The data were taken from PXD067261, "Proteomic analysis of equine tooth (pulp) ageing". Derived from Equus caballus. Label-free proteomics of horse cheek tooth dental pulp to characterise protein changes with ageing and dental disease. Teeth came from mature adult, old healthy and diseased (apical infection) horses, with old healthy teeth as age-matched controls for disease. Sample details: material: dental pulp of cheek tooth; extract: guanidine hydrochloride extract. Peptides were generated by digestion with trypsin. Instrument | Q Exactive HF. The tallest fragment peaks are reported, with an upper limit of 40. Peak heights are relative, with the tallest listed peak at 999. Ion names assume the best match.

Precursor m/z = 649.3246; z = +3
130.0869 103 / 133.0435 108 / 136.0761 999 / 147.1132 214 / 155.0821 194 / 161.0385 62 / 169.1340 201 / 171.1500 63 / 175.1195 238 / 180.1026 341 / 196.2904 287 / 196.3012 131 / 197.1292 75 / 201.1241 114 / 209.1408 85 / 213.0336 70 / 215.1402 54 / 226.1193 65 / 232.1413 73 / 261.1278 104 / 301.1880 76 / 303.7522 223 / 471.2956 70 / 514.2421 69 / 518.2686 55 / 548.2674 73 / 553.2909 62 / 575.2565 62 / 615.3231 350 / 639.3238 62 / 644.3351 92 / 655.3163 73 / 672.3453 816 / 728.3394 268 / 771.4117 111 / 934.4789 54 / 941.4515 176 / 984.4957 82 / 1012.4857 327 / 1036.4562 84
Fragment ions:
175.12 → y1
518.27 → y4
615.32 → y5
672.35 → y6
771.41 → y7
934.48 → y8
514.24 → b4
728.34 → b6
941.45 → b9
1012.49 → b10
655.32 → y6-NH3
209.14 → a2
984.50 → a10
155.08 → int GP
136.08 → imm Y
Top candidate: HVNYVDVGGAYVGPTQNR 99%
Modifications: none
Theoretical neutral mass: 1944.9442 Da
Precursor mass error: +4.0 ppm
Intensity explained: 58%
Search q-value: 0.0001
Protein's organism: Equus caballus
Residues whose order the peaks leave open: H1-Y4, V5-D6, V7-G9, T15-N17